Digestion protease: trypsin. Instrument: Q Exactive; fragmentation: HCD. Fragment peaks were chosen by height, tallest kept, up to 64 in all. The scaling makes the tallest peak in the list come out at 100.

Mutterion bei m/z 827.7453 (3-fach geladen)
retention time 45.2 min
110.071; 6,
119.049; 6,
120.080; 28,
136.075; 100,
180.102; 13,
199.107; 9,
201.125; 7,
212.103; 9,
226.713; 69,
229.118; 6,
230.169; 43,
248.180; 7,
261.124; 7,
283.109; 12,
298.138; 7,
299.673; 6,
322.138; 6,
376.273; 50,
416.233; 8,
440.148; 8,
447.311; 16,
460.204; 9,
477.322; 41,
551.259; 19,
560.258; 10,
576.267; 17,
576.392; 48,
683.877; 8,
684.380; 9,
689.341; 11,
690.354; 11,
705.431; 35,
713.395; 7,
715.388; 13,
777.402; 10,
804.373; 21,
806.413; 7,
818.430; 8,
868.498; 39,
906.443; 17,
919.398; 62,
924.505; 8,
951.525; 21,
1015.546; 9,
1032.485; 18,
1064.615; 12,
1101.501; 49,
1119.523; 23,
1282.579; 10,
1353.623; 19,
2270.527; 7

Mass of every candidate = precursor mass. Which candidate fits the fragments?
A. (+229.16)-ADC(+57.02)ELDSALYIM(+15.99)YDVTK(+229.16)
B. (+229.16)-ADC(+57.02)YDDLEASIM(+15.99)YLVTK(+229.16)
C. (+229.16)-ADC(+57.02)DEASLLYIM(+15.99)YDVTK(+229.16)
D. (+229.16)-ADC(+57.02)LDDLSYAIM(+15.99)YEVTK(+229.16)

Final answer: D, (+229.16)-ADC(+57.02)LDDLSYAIM(+15.99)YEVTK(+229.16).

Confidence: firm, 99%
Explained peaks:
immonium Y: 136.08
internal LS: 201.13
internal LD: 229.12
tag ion: 230.17
internal IM(+15.99): 261.12
internal SYA: 322.14
y1: 376.27
b2: 416.23
internal M(+15.99)YE: 440.15
y2: 477.32
b3: 576.27
y3: 576.39
b4: 689.34
y4: 705.43
b5: 804.37
precursor-CH4SO^3: 806.41
y5: 868.50
b6: 919.40
y6-CH4SO: 951.53
y6: 1015.55
b7: 1032.49
y7-CH4SO: 1064.62
b8-H2O: 1101.50
b8: 1119.52
b9: 1282.58
b10: 1353.62